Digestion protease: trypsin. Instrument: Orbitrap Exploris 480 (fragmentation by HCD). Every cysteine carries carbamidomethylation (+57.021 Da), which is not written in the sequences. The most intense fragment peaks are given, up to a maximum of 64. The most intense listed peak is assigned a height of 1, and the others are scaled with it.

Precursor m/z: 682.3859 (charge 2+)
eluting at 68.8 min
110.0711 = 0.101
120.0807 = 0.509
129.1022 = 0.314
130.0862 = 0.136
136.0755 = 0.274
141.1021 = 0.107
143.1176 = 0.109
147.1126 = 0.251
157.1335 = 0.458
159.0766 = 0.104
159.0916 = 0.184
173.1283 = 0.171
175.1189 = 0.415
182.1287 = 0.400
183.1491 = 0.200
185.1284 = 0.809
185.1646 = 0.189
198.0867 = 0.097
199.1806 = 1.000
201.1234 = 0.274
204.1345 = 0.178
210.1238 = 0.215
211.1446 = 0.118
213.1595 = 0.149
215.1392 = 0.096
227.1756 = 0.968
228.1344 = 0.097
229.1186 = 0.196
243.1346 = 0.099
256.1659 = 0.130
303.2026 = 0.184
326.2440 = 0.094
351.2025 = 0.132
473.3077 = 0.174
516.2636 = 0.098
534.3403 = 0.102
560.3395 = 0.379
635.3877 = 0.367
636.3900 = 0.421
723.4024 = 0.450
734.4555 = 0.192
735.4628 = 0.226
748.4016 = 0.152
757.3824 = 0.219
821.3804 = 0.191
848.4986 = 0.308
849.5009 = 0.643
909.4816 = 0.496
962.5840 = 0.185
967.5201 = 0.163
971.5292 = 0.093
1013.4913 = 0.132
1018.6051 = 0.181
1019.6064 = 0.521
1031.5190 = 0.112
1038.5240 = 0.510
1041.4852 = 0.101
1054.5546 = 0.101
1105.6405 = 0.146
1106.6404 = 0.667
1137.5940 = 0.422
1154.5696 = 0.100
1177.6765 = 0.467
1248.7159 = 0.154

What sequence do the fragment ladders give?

The neutral mass of the precursor (m/z 682.3859, 2+) is 1362.757 Da.

The y ions, taken from the C-terminus, build up from water plus a proton (19.018):
y1 147.1126: +128.0948 = K
y? 303.2026: +156.0900 = a gap that may be R, or G + V (this step gives no order)
y? 473.3077: +170.1051 = a gap that may be A + V, or G + L/I (this step gives no order)
y? 560.3395: +87.0318 = S
y? 723.4024: +163.0629 = Y
y? 909.4816: +186.0792 = W
y? 1038.5240: +129.0424 = E
y? 1137.5940: +99.0700 = V
Interval from the last y ion to the full peptide (MH+): 226.17 = maybe L/I + L/I

Take a proton (1.007) as the start and read the b series from the N-terminus:
b2 227.1756: +226.1683 = maybe L/I + L/I
b3 326.2440: +99.0684 = V

Putting the steps together: [226.1683]VEWYS[170.1051][156.0900]K. This is not a full sequence.

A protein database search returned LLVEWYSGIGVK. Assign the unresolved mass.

The gap of 226.1683 is LL, calculated 226.168.
The gap of 170.1051 is GI, calculated 170.106.
The gap of 156.0900 is GV, calculated 156.090.
Whole peptide: calculated 1362.755 Da, measured 1362.757.

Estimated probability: 99%
Peak identities:
129.1022 → y1-H2O
130.0862 → y1-NH3
136.0755 → Y immonium
147.1126 → y1
159.0916 → W immonium
199.1806 → a2
227.1756 → b2
228.1344 → int. GIG
303.2026 → y3
326.2440 → b3
473.3077 → y5
560.3395 → y6
723.4024 → y7
909.4816 → y8
1038.5240 → y9
1137.5940 → y10
Apparently also in the isolation window: LAASGLNVTFLVR, 2+, precursor 680.90. Ions: y1 175.1189, b2 185.1284, b3 256.1659, y4 534.3403, y5 635.3877, y6 734.4555, y7 848.4986, y9 1018.6051, y10 1105.6405